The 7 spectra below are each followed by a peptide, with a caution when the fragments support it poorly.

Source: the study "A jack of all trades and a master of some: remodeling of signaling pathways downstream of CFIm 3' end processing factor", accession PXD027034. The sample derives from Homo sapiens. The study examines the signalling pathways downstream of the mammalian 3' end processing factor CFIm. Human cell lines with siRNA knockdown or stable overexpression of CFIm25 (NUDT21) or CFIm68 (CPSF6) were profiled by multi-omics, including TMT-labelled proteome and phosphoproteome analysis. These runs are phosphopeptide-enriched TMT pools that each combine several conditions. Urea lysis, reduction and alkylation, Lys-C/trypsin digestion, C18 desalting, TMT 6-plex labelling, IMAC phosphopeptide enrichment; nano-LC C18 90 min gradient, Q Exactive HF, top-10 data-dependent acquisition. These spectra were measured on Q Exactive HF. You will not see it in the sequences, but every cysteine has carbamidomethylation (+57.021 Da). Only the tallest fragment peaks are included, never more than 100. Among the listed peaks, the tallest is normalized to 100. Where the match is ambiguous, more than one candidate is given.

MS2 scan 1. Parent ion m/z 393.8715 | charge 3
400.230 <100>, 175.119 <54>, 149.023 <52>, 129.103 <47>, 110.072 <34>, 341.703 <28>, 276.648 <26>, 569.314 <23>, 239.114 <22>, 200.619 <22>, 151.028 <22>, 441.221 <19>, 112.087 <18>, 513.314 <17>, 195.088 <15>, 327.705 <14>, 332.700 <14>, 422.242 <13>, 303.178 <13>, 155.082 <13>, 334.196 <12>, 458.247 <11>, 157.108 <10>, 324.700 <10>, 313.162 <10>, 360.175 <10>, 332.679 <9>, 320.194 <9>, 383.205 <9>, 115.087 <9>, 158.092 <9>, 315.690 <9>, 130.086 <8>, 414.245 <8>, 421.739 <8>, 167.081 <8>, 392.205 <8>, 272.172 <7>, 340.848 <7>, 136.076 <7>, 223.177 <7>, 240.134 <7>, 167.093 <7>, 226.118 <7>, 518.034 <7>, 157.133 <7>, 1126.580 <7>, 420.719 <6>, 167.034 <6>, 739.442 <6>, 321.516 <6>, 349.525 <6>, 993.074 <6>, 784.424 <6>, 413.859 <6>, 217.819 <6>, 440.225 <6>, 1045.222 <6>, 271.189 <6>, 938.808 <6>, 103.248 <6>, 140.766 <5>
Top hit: S[Phospho]RSQKLPQR
Confidence: 65%
Lower-ranked matches: SRS[Phospho]QKLPQR (35%)
The fragments leave the site open.
Protein: tRNA-splicing endonuclease subunit Sen54 (TSEN54, Q7Z6J9)
Measured neutral mass: 1178.593 Da
Fragment ions, taking the likeliest candidate: y_1 at 175.119, y_2 at 303.178, y_3 at 400.230, y_3 2+ at 200.619, y_4 at 513.314, y_1-H2O at 157.108, y_1-NH3 at 158.092, y_3-NH3 at 383.205, b_3-H3PO4 at 313.162, b_4-H3PO4 at 441.221, b_5-H3PO4 at 569.314, b_6-H3PO4 2+ at 341.703, imm(R-NH3) at 112.087

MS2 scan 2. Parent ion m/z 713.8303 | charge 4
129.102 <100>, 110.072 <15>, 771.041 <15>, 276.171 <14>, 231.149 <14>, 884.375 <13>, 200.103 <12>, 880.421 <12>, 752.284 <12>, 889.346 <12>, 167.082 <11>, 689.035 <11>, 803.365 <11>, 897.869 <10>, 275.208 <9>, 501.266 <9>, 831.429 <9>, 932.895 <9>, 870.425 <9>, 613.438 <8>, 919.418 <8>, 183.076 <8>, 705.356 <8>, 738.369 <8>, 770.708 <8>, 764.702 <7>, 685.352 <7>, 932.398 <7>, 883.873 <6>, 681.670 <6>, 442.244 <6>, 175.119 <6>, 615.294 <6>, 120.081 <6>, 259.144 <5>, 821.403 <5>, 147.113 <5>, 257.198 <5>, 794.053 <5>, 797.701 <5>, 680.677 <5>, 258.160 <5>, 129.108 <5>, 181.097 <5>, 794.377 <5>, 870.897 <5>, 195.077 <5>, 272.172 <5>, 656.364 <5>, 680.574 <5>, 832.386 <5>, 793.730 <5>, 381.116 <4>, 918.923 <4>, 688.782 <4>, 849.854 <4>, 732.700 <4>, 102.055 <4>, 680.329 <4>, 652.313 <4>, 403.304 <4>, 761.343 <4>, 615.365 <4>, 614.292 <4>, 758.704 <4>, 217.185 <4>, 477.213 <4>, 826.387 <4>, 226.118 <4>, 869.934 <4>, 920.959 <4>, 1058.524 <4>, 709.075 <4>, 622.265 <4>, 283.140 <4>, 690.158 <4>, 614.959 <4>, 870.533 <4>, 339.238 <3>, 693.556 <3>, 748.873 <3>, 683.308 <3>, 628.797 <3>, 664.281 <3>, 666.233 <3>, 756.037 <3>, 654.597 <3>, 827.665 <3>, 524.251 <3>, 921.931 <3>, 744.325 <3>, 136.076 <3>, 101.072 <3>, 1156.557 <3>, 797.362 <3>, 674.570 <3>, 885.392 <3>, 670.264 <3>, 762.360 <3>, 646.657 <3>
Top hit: unknown
Measured neutral mass: 2851.292 Da

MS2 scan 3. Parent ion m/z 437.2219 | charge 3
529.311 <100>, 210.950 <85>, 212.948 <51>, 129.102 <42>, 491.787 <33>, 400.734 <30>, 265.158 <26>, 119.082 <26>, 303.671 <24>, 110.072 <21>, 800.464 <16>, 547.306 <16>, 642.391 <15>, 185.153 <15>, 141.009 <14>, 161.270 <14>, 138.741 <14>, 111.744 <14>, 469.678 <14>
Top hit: unassigned
Measured neutral mass: 1308.644 Da

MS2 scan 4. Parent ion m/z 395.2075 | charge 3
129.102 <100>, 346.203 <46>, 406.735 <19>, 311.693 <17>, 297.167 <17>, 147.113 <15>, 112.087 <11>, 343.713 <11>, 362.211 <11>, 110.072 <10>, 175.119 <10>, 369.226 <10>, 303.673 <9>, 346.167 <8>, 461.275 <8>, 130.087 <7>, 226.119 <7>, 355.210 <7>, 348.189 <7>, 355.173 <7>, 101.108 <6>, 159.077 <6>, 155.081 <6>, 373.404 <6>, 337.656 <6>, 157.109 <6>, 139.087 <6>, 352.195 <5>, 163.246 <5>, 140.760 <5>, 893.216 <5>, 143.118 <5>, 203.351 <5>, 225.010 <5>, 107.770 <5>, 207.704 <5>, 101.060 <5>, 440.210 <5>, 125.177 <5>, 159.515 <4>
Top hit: unassigned
Measured neutral mass: 1182.601 Da

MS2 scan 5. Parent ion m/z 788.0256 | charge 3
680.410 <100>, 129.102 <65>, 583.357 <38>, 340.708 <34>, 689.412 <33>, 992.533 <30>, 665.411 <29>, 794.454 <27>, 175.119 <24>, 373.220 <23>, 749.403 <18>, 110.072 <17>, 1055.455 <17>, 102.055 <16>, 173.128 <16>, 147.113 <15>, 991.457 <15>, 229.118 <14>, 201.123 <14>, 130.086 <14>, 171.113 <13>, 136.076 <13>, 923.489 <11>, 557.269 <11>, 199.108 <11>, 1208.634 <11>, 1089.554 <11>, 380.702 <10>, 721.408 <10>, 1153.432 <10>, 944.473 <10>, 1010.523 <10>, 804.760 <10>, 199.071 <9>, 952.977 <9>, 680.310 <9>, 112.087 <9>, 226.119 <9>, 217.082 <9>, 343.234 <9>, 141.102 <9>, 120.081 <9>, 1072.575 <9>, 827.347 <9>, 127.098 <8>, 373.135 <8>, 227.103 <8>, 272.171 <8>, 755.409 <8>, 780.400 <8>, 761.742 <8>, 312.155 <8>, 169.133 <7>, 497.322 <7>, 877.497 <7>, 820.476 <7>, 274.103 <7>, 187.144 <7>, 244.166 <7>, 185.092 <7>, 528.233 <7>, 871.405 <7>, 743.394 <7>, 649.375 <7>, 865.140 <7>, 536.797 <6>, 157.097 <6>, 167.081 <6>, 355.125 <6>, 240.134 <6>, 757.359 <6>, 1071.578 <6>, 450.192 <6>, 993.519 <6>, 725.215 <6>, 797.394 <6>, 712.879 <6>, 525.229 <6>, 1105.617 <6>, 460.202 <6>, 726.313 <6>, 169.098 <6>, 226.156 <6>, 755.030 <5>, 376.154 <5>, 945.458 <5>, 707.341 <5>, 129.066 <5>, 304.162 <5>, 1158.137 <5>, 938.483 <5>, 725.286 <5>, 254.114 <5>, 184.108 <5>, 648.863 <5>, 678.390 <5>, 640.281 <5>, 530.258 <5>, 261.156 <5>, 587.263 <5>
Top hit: no peptide assigned
Measured neutral mass: 2361.055 Da

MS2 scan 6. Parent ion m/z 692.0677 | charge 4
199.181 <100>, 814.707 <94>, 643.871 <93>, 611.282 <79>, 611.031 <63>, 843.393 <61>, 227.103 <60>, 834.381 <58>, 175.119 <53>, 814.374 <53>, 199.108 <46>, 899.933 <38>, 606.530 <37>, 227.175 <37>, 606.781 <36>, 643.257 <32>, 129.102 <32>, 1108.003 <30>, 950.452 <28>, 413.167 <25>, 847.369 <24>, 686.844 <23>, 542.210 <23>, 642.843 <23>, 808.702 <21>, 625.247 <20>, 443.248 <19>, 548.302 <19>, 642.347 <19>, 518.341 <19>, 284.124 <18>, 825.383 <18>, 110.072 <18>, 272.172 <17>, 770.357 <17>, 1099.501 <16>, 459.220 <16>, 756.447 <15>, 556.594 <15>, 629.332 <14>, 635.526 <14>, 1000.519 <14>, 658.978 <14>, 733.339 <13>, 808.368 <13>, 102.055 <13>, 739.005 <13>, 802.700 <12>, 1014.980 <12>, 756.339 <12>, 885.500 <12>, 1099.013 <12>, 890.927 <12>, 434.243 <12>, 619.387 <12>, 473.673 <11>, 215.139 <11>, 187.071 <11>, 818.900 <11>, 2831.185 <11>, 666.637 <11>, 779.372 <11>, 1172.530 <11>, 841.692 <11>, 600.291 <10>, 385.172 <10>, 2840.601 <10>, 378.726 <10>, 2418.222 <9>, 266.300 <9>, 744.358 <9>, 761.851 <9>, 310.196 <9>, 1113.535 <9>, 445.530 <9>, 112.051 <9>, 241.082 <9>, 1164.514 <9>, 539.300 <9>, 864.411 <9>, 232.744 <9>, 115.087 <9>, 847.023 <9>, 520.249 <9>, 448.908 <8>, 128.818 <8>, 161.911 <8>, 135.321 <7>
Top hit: LLPEGEETLES[Phospho]DDEKDEHTSKKR
Confidence: 98%
Calculated mass: 2764.2440 Da
Precursor mass error: -0.8 ppm
Protein: UPF0690 protein C1orf52 (C1orf52, Q8N6N3)
Measured neutral mass: 2764.242 Da
Fragment ions: y_1 at 175.119, y_4 at 518.341, y_5 at 619.387, y_5 2+ at 310.196, y_6 at 756.447, y_6 2+ at 378.726, y_7 at 885.500, y_7 2+ at 443.248, y_8 at 1000.519, y_10 2+ at 629.332, y_11 2+ at 686.844, y_12 2+ at 744.358, y_16 3+ at 666.637, y_21 3+ at 847.023, y_21 4+ at 635.526, b_2 at 227.175, y_7-H2O 2+ at 434.243, y_14-H3PO4 2+ at 843.393, y_15-H3PO4 2+ at 899.933, y_16-H3PO4 2+ at 950.452, y_17-H3PO4 2+ at 1014.980, y_19-H3PO4 2+ at 1108.003, y_20-H3PO4 2+ at 1172.530, b_15-H3PO4 2+ at 834.381, a_2 at 199.181, internal PEG at 284.124, internal PEGE at 413.167, internal PEGEE at 542.210, internal PEGEET at 643.257, imm(E) at 102.055, imm(H) at 110.072, y_21 3+ isotope at 847.369

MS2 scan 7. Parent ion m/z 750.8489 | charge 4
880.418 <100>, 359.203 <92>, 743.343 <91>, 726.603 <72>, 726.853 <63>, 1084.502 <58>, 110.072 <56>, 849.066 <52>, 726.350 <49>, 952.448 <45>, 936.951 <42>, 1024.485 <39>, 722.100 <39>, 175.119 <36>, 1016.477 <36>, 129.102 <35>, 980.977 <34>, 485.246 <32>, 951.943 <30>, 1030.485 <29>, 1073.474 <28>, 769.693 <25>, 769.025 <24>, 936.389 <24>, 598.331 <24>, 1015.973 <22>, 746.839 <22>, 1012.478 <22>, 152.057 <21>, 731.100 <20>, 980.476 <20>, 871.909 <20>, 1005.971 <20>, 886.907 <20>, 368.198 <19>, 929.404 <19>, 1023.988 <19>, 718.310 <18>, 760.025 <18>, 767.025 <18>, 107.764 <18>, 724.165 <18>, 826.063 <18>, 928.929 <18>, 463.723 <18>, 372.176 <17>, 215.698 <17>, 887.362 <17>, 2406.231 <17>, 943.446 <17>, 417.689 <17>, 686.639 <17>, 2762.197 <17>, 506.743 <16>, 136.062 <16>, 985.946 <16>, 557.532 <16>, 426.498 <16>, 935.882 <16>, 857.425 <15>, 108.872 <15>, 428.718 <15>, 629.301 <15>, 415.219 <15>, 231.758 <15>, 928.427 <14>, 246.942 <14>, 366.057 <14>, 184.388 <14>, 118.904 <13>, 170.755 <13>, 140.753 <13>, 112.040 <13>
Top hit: no reliable match
Measured neutral mass: 2999.366 Da